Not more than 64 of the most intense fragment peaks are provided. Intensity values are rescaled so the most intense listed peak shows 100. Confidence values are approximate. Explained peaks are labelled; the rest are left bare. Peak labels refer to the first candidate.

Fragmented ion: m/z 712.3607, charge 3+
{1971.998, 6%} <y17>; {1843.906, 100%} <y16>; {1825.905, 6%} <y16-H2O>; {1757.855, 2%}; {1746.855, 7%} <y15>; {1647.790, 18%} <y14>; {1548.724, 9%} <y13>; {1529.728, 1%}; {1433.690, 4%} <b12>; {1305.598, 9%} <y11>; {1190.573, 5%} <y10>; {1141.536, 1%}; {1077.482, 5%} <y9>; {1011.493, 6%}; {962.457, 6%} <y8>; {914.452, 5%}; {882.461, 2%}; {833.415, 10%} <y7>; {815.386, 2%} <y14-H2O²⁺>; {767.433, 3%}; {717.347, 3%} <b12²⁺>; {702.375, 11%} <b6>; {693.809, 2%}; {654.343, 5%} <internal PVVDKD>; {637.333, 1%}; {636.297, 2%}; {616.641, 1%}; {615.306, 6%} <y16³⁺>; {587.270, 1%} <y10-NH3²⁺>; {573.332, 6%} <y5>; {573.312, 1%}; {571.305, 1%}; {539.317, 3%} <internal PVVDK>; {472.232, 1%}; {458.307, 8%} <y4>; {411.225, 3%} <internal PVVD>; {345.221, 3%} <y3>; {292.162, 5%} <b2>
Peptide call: YKPVVDKDLDEMEDILGR 99%
Theoretical neutral mass: 2134.0616 Da
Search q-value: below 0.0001
Residues the ladder does not order: L16-R18

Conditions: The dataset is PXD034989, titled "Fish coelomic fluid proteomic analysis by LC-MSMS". The peptides come from proteins digested with trypsin. Acquisition was done on timsTOF Pro.